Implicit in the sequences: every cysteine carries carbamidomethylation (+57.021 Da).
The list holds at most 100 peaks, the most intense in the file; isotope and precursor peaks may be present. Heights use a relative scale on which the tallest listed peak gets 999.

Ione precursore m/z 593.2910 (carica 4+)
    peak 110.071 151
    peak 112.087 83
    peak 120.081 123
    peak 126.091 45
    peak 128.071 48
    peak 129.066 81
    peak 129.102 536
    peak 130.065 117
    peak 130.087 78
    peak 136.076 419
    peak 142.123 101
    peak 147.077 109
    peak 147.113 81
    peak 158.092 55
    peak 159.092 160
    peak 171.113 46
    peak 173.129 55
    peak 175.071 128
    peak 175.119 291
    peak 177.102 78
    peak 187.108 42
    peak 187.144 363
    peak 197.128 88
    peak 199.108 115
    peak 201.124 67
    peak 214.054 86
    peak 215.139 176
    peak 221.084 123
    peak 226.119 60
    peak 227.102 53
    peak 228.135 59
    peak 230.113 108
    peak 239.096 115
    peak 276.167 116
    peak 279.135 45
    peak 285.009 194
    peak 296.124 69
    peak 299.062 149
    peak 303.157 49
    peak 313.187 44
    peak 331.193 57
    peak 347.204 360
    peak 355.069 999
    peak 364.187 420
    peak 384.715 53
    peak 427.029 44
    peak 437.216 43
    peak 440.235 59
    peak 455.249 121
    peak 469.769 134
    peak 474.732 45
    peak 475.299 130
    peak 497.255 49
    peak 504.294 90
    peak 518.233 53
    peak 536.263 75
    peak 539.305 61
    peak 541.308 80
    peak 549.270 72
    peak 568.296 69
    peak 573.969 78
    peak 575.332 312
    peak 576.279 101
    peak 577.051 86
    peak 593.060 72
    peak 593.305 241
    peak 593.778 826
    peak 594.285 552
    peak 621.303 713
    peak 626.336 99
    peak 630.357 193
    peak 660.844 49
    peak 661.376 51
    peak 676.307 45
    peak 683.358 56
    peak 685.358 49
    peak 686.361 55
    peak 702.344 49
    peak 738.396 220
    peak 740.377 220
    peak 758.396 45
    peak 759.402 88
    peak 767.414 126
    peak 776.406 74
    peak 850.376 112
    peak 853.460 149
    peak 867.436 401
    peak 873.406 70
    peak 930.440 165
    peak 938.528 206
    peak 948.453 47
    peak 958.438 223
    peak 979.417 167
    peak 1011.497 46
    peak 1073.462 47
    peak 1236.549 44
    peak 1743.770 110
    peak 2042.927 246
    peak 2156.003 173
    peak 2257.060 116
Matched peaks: {"175.119": "y1 +R", "437.216": "y3 +VM(diox)", "621.303": "y5 +PS", "850.376": "y7 +ND", "979.417": "y8 +E", "1236.549": "y10 +EK", "1743.770": "y14", "2042.927": "y17 +GNK", "2156.003": "y18 +I", "2257.060": "y19 +T", "215.139": "b2 +IT", "158.092": "y1-NH3", "197.128": "b2-H2O", "187.144": "a2", "112.087": "immonium R-NH3", "120.081": "immonium F"}
ID: ITIGNKTCVFEKENDPSVM(diox)R
Estimated probability: 85%
Close rivals: something else, 15%
Chemical formula: C99H164N28O35S2
Precursor error: -0.3 ppm
Matched intensity: 20%
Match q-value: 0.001
From protein: Acetyl-CoA carboxylase 1 (ACACA, Q13085)
Neutral mass: 2369.135 Da

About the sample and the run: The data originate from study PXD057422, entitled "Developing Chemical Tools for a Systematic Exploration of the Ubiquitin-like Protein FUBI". In terms of species, the sample is from Homo sapiens. The sample was digested using trypsin. Measured on Orbitrap Exploris 480. The peak lists were processed by MaxQuant, which moves fragments of known charge to their 1+ m/z.